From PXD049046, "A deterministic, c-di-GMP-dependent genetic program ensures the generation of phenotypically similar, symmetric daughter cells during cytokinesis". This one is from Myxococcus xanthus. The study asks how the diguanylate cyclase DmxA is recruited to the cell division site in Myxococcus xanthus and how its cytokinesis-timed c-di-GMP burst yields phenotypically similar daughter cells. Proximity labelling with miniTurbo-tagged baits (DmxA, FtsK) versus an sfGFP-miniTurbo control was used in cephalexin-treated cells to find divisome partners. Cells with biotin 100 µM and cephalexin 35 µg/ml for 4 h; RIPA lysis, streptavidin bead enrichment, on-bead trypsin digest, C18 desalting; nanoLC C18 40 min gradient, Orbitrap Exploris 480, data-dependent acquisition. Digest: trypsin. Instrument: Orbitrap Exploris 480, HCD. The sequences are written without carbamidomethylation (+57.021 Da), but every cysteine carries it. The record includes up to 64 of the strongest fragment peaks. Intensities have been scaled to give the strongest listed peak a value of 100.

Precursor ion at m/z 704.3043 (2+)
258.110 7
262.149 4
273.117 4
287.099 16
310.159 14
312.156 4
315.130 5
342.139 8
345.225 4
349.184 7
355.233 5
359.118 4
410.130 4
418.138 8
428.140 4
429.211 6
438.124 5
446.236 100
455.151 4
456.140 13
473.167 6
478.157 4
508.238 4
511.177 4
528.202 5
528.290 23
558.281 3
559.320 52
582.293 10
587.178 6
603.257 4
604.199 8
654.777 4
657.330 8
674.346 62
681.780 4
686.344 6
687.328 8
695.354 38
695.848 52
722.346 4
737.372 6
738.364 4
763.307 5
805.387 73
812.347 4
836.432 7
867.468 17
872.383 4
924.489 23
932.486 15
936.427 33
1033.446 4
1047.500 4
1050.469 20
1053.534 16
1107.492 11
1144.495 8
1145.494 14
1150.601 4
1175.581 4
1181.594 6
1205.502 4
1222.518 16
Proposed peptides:
- DANGNMMDLPSSR (prob. 99%)
Modified residues: none | Monoisotopic mass: 1406.5918 Da | Backbone bonds with an ion: 9 of 12 | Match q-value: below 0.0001 | Protein: DNA-directed RNA polymerase subunit beta' (rpoC, Q1D7U2) | Taxon: Myxococcus xanthus | Order not fixed by the main ion series: D1-N3, S12-R13
Peaks accounted for:
258.110 7 unassigned
262.149 4 y2
273.117 4 a3
287.099 16 unassigned
310.159 14 unassigned
312.156 4 unassigned
315.130 5 unassigned
342.139 8 unassigned
345.225 4 unassigned
349.184 7 y3
355.233 5 unassigned
359.118 4 unassigned
410.130 4 unassigned
418.138 8 unassigned
428.140 4 unassigned
429.211 6 y4-NH3
438.124 5 unassigned
446.236 100 y4
455.151 4 b5-NH3
456.140 13 unassigned
473.167 6 unassigned
478.157 4 unassigned
508.238 4 unassigned
511.177 4 unassigned
528.202 5 unassigned
528.290 23 unassigned
558.281 3 unassigned
559.320 52 y5
582.293 10 unassigned
587.178 6 unassigned
603.257 4 unassigned
604.199 8 unassigned
654.777 4 unassigned
657.330 8 unassigned
674.346 62 y6
681.780 4 unassigned
686.344 6 unassigned
687.328 8 unassigned
695.354 38 unassigned
695.848 52 unassigned
722.346 4 unassigned
737.372 6 unassigned
738.364 4 unassigned
763.307 5 unassigned
805.387 73 y7
812.347 4 unassigned
836.432 7 unassigned
867.468 17 unassigned
872.383 4 unassigned
924.489 23 unassigned
932.486 15 unassigned
936.427 33 y8
1033.446 4 y9-NH3
1047.500 4 unassigned
1050.469 20 y9
1053.534 16 unassigned
1107.492 11 y10
1144.495 8 unassigned
1145.494 14 unassigned
1150.601 4 unassigned
1175.581 4 unassigned
1181.594 6 unassigned
1205.502 4 unassigned
1222.518 16 unassigned
Further peaks fit a co-eluting peptide: LLQEGPLEPQQR [z=2] - 355.233 is b3; 528.290 is y4; 657.330 is y5; 867.468 is y7; 924.489 is y8; 1053.534 is y9; 1181.594 is y10